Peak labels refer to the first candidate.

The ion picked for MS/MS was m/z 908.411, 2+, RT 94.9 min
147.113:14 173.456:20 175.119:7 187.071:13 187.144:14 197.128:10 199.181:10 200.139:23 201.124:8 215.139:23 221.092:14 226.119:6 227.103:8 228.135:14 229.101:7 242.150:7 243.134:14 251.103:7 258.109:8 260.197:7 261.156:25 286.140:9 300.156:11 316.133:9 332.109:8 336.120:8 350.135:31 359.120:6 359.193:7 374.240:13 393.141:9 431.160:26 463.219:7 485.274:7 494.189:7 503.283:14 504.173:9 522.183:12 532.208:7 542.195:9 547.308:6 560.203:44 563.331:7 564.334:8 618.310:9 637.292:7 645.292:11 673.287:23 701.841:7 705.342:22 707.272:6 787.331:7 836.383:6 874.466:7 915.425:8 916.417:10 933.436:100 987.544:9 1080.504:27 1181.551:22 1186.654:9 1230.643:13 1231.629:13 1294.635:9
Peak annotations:
  933.436 y8
  560.203 internal-PMSDE
  350.135 internal-YGE
  1080.504 y9
  431.160 internal-PMSD
  261.156 y2
  673.287 internal-PMSDEI
  1181.551 y10
  705.342 y6
  503.283 y4
  147.113 y1
  374.240 y3
  522.183 b5
  300.156 internal-GEL
  916.417 y8-NH3
  1294.635 y11
  504.173 b5-H2O
  316.133 internal-PMS
  393.141 b4
  618.310 y5
  336.120 b3
  332.109 internal-SDE
  915.425 y8-H2O
  494.189 a5
  463.219 internal-YGEL
  485.274 y4-H2O
  836.383 y7
Peptide call: GDYGELTFPMSDEINK
Confidence: very high, 99%
Modified residues: none; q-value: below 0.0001

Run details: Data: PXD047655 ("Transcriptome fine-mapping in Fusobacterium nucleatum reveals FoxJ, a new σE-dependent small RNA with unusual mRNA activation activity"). Sample: Fusobacterium nucleatum subsp. nucleatum ATCC 23726. Recorded for this sample: strain: ATCC 23726; material: cells; genome: NZ_CP028109.1. The protease used was trypsin. Acquired on Orbitrap Fusion with HCD.